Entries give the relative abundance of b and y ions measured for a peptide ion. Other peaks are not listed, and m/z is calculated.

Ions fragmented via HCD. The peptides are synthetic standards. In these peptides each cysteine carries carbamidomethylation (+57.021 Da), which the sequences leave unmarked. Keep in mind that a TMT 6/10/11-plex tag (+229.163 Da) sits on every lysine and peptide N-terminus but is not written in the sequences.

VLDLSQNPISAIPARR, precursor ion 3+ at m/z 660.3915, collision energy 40
175.1190 46 y(1)
250.1586 11 y(4)^2+
306.7007 2 y(5)^2+
329.2386 22 b(1)
331.2201 1 y(2)
342.2192 2 y(6)^2+
385.7352 4 y(7)^2+
402.2572 1 y(3)
442.3227 15 b(2)
490.8036 20 y(9)^2+
499.3099 27 y(4)
547.8251 4 y(10)^2+
557.3496 100 b(3)
611.8544 1 y(11)^2+
612.3940 5 y(5)
655.3704 3 y(12)^2+
670.4337 52 b(4)
683.4311 8 y(6)
711.9124 12 y(13)^2+
757.4657 39 b(5)
769.4259 2 y(14)^2+
770.4631 28 y(7)
825.9680 4 y(15)^2+
883.5472 6 y(8)
885.5243 30 b(6)
903.0278 3 b(15)^2+
980.6000 12 y(9)
999.5672 43 b(7)
1094.6429 3 y(10)

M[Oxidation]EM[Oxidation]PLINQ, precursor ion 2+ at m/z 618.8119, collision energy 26
147.0764 22 y(1)
261.1194 57 y(2)
374.2034 7 y(3)
506.2482 5 b(2)
584.3402 7 y(5)
653.2836 60 b(3)
863.4204 69 b(5)
976.5045 100 b(6)
1090.5474 25 b(7)

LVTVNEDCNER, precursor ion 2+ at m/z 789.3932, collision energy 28
175.1190 49 y(1)
304.1616 6 y(2)
343.2543 100 b(1)
418.2045 4 y(3)
442.3227 70 b(2)
543.3704 30 b(3)
578.2351 90 y(4)
642.4388 26 b(4)
693.2621 19 y(5)
756.4817 12 b(5)
822.3047 4 y(6)
885.5243 12 b(6)
936.3476 12 y(7)
1000.5513 32 b(7)
1035.4160 8 y(8)
1136.4636 22 y(9)
1160.5819 3 b(8)
1235.5321 19 y(10)
1274.6249 2 b(9)
1403.6674 3 b(10)

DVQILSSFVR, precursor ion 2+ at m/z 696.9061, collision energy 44
175.1190 96 y(1)
274.1874 8 y(2)
345.1971 85 b(1)
421.2558 4 y(3)
444.2656 38 b(2)
508.2878 5 y(4)
572.3242 100 b(3)
595.3198 9 y(5)
685.4082 46 b(4)
708.4039 9 y(6)
798.4922 15 b(5)
821.4880 6 y(7)
885.5243 10 b(6)
949.5466 6 y(8)
972.5563 3 b(7)
1048.6150 18 y(9)

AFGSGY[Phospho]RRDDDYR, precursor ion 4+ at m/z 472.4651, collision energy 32
175.1190 14 y(1)
301.2073 20 b(1)
338.1823 91 y(2)
402.1990 9 b(8)^3+
432.5103 3 y(9)^3+
440.5414 48 b(9)^3+
448.2757 12 b(2)
453.2092 19 y(3)
478.8837 49 b(10)^3+
480.5282 3 y(11)^3+
505.2972 23 b(3)
517.2260 100 b(11)^3+
529.5510 7 y(12)^3+
568.2361 17 y(4)
571.5804 6 b(12)^3+
648.2618 4 y(9)^2+
649.3507 2 b(5)
683.2631 8 y(5)
720.2886 4 y(11)^2+
793.8228 4 y(12)^2+

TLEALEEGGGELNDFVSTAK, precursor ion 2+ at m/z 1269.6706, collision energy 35
331.2179 44 b(1)
376.2757 62 y(1)
444.3019 34 b(2)
447.3128 41 y(2)
548.3605 37 y(3)
573.3445 100 b(3)
635.3926 92 y(4)
644.3817 91 b(4)
734.4610 28 y(5)
757.4657 71 b(5)
881.5294 63 y(6)
886.5083 74 b(6)
996.5563 19 y(7)
1015.5509 58 b(7)
1072.5724 21 b(8)
1110.5992 23 y(8)
1129.5939 16 b(9)
1186.6154 12 b(10)
1223.6833 19 y(9)
1315.6578 29 b(11)
1352.7260 4 y(10)
1409.7474 9 y(11)
1428.7419 13 b(12)
1466.7688 11 y(12)
1523.7903 30 y(13)
1542.7849 10 b(13)
1652.8329 17 y(14)
1657.8118 24 b(14)
1781.8755 15 y(15)
1804.8802 7 b(15)
1894.9596 8 y(16)
1903.9486 7 b(16)
1965.9967 7 y(17)
1990.9807 2 b(17)

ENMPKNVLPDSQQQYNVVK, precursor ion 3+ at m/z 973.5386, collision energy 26
359.2128 4 b(1)
376.2757 24 y(1)
475.3441 24 y(2)
574.4125 8 y(3)
586.8286 8 b(6)^2+
604.2962 12 b(3)
636.3627 32 b(7)^2+
688.4555 16 y(4)
692.9048 100 b(8)^2+
767.9068 20 y(11)^2+
798.9446 56 b(10)^2+
824.4488 4 y(12)^2+
842.4606 8 b(11)^2+
851.5188 20 y(5)
906.4899 16 b(12)^2+
970.5192 20 b(13)^2+
979.5774 12 y(6)
1034.5485 24 b(14)^2+
1107.6360 8 y(7)
1116.0802 12 b(15)^2+
1158.1598 8 y(16)^2+
1173.1017 12 b(16)^2+
1222.6359 12 b(17)^2+
1271.7183 4 b(7)
1272.1700 8 b(18)^2+
1322.7266 20 y(9)
1384.8022 12 b(8)
1534.8063 24 y(11)

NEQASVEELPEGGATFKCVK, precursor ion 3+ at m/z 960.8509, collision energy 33
344.2131 21 b(1)
376.2757 50 y(1)
473.2557 29 b(2)
475.3441 6 y(2)
496.8200 4 y(4)^2+
570.3542 8 y(5)^2+
601.3143 22 b(3)
620.8781 14 y(6)^2+
635.3748 17 y(3)
656.3966 9 y(7)^2+
672.3514 20 b(4)
684.9073 9 y(8)^2+
713.4180 39 y(9)^2+
759.3834 29 b(5)
777.9393 3 y(10)^2+
826.4658 100 y(11)^2+
858.4518 26 b(6)
883.0078 24 y(12)^2+
947.5291 12 y(13)^2+
987.4944 20 b(7)
992.6327 7 y(4)
1012.0504 15 y(14)^2+
1061.5846 7 y(15)^2+
1105.1006 9 y(16)^2+
1116.5371 40 b(8)
1123.5889 9 b(17)^2+
1139.7010 5 y(5)
1140.6191 8 y(17)^2+
1204.6484 6 y(18)^2+
1229.6211 32 b(9)
1240.7488 6 y(6)
1253.1384 5 b(19)^2+
1311.7859 3 y(7)
1326.6738 7 b(10)
1368.8074 3 y(8)
1425.8289 4 y(9)
1651.9242 16 y(11)

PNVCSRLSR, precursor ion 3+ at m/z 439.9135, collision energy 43
175.1190 68 y(1)
262.1510 20 y(2)
266.1717 2 y(4)^2+
309.6877 6 y(5)^2+
327.2230 3 b(1)
375.2350 25 y(3)
389.7031 3 y(6)^2+
439.2373 6 y(7)^2+
441.2659 100 b(2)
472.2527 8 b(6)^2+
496.2587 6 y(8)^2+
540.3343 21 b(3)
700.3650 7 b(4)

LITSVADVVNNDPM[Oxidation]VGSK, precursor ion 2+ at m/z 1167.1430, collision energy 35
343.2543 100 b(1)
376.2757 23 y(1)
456.3383 73 b(2)
463.3078 4 y(2)
520.3292 17 y(3)
557.3860 8 b(3)
619.3976 8 y(4)
644.4180 12 b(4)
743.4865 13 b(5)
814.5236 8 b(6)
863.4858 17 y(6)
929.5505 31 b(7)
1028.6189 16 b(8)
1092.5557 3 y(8)
1127.6874 10 b(9)
1470.8002 13 b(12)

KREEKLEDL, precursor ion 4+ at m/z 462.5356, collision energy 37
132.1019 67 y(1)
247.1288 42 y(2)
248.5146 8 b(2)^3+
294.2177 17 b(1)^2+
334.5430 33 b(4)^3+
436.7896 8 b(3)^2+
453.6289 17 b(5)^3+
488.2816 33 y(6)^2+
491.3236 33 b(6)^3+
501.3109 25 b(4)^2+
534.3378 58 b(7)^3+
572.6802 100 b(8)^3+
846.5134 8 y(5)

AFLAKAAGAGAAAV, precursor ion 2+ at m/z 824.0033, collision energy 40
118.0863 3 y(1)
189.1234 6 y(2)
260.1605 1 y(3)
301.2073 36 b(1)
448.2757 36 b(2)
561.3598 28 b(3)
566.3682 30 b(7)^2+
594.8789 40 b(8)^2+
630.3975 36 b(9)^2+
632.3969 22 b(4)
658.9082 100 b(10)^2+
694.4268 79 b(11)^2+
729.9453 39 b(12)^2+
765.4639 9 b(13)^2+
989.6548 6 b(5)
1015.6097 3 y(10)
1060.6919 4 b(6)
1086.6469 3 y(11)
1131.7290 4 b(7)
1188.7505 3 b(8)
1199.7310 2 y(12)
1259.7876 1 b(9)
1316.8091 2 b(10)
1346.7993 2 y(13)

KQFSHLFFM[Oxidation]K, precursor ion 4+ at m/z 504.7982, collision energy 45
262.1592 1 y(2)^2+
294.2177 8 b(1)^2+
335.6934 2 y(3)^2+
358.2470 36 b(2)^2+
362.8869 3 b(5)^3+
376.2757 40 y(1)
431.7812 55 b(3)^2+
475.2972 100 b(4)^2+
523.3112 12 y(2)
543.8267 51 b(5)^2+
587.4281 7 b(1)
600.3687 3 b(6)^2+
670.3796 6 y(3)
715.4867 6 b(2)
817.4479 1 y(4)
862.5551 7 b(3)
930.5320 2 y(5)
949.5871 14 b(4)